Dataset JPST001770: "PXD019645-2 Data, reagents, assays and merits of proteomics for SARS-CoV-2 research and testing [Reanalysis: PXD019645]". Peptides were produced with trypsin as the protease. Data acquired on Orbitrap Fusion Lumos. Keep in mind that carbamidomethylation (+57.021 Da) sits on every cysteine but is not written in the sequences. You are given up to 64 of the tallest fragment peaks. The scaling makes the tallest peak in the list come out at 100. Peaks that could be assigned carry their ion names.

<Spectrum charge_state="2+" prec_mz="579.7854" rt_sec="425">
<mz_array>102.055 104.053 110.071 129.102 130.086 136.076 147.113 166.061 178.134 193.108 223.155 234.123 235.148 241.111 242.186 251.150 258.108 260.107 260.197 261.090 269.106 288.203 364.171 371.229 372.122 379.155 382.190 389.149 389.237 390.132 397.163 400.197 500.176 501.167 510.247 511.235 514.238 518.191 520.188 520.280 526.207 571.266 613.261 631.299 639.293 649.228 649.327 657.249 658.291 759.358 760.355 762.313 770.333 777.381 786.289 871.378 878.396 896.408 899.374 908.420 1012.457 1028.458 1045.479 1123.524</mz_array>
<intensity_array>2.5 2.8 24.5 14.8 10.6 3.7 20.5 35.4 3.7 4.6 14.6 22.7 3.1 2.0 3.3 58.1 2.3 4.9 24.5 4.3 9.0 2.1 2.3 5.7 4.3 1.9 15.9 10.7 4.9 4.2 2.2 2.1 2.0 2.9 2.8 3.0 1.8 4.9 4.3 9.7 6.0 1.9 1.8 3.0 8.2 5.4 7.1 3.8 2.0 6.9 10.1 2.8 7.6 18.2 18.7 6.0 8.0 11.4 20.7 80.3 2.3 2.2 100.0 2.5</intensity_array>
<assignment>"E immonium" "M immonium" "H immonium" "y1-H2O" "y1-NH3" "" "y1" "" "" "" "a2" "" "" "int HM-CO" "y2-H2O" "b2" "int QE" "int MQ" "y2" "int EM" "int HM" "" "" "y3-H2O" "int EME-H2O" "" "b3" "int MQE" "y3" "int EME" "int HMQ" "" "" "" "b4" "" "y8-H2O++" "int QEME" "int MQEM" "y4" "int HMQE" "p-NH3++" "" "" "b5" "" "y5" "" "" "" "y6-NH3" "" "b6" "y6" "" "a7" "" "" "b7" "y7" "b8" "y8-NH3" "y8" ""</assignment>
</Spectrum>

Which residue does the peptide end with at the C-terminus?
That is lysine (K).

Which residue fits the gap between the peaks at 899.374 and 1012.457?
The peaks are 113.083 apart, matching leucine or isoleucine (L/I) with residue mass 113.084.

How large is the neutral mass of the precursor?
Using (m/z − 1.00728) × 2, the mass is 1157.556 Da.

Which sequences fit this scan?
IHMQEMELK [0.99]

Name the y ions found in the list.
y1, y2, y3, y4, y5, y6, y7 and y8.

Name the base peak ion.
The peak at m/z 1045.479 is y8: the last 8 residues (HMQEMELK), charge 1+.

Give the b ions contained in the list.
b2, b3, b4, b5, b6, b7 and b8.